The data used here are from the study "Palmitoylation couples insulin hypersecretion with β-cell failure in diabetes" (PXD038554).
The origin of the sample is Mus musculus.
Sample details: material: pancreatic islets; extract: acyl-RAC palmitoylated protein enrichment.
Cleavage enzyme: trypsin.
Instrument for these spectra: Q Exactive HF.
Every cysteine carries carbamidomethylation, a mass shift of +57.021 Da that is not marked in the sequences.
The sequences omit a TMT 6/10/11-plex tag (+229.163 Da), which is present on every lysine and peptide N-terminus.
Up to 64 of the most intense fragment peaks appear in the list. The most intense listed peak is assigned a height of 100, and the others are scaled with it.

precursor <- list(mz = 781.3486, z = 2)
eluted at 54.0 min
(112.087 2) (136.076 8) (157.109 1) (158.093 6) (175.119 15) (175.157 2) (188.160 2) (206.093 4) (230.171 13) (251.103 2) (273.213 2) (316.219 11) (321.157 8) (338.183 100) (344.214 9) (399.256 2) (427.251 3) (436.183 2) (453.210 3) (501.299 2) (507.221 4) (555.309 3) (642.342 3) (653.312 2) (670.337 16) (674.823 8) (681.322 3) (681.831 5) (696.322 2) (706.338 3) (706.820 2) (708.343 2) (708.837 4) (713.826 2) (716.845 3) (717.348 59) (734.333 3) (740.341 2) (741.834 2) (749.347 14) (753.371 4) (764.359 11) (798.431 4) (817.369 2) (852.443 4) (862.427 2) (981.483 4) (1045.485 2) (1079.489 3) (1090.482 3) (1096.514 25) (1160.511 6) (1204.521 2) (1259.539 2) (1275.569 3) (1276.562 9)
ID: NM(+15.99)QDM(+15.99)VEDYR (0.99)
Chemical formula: C60[13C]4H101N16[15N]O24S2 | Theoretical neutral mass: 1560.6751 Da | Precursor error: +4.8 ppm | Matched intensity: 57% | Cleavages seen: 6 of 9 | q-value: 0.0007 | Species: Homo sapiens | Measured neutral mass: 1560.683 Da | Residues the ladder does not order: M2-D4, V6-E7
Ions assigned: y2+ (338.183); b4-CH4SO+ (670.337); y1+ (175.119); p-CH4SO++ (749.347); cleaved tag (230.171); y6-CH4SO+ (764.359); a1+ (316.219); b1+ (344.214); Y immonium (136.076); y2-NH3+ (321.157); b8-CH4SO+ (1160.511); y1-NH3+ (158.093); b2-CH4SO+ (427.251); y3+ (453.210); y5+ (681.322); b4+ (734.333); a4+ (706.338); b3-CH4SO+ (555.309); y3-NH3+ (436.183); b5-CH4SO+ (817.369); R-NH3 immonium (112.087); b7-CH4SO+ (1045.485); y1-H2O+ (157.109)